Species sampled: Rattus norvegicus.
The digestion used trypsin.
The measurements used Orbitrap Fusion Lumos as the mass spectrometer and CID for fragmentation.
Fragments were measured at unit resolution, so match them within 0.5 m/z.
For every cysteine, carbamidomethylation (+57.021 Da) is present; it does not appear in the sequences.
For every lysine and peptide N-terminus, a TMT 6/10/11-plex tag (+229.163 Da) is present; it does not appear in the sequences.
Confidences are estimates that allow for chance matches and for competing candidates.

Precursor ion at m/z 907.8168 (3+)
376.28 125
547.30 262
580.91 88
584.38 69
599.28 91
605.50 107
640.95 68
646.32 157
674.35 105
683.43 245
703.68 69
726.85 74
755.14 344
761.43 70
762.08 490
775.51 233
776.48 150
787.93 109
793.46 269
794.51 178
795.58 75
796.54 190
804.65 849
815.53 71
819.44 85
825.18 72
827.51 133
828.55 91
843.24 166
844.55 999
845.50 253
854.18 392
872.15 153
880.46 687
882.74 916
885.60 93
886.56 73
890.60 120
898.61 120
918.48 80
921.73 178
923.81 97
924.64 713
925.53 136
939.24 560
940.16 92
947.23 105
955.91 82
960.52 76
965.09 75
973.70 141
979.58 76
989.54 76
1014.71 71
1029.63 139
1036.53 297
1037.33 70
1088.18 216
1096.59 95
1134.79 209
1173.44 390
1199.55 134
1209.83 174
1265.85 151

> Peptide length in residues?
22 residues long.

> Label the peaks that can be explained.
{"y_4": 547.30, "y_5 +V": 646.32, "y_6 +F": 793.46, "y_7 +S": 880.46, "y_8 +V": 979.58, "y_9 +G": 1036.53, "y_10 +Y": 1199.55, "b_4": 584.38, "b_5 +V": 683.43, "b_6 +L": 796.54, "b_7 +Q": 924.64, "b_9 +PI": 1134.79, "b_10 +M": 1265.85, "b_12^2 +QE": 762.08, "b_14^2 +YG": 872.15, "b_15^2 +V": 921.73, "b_16^2 +S": 965.09, "b_18^2 +FV": 1088.18, "y_15-H2O^2": 890.60, "b_17-H2O^2": 1029.63, "b_7 iso1": 925.53, "y_9 iso1": 1037.33}

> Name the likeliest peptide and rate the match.
1) GIIAVLQPIMQEYGVSFVNEER: 99%

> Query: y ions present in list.
y4, y5, y6, y7, y8, y9 and y10.

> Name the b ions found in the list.
b4, b5, b6, b7, b9, b10, b12, b14, b15, b16 and b18.

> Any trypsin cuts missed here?
Zero.

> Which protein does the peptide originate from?
Cytochrome P450 2B3 (Cyp2b3, P13107), residues 99 to 120.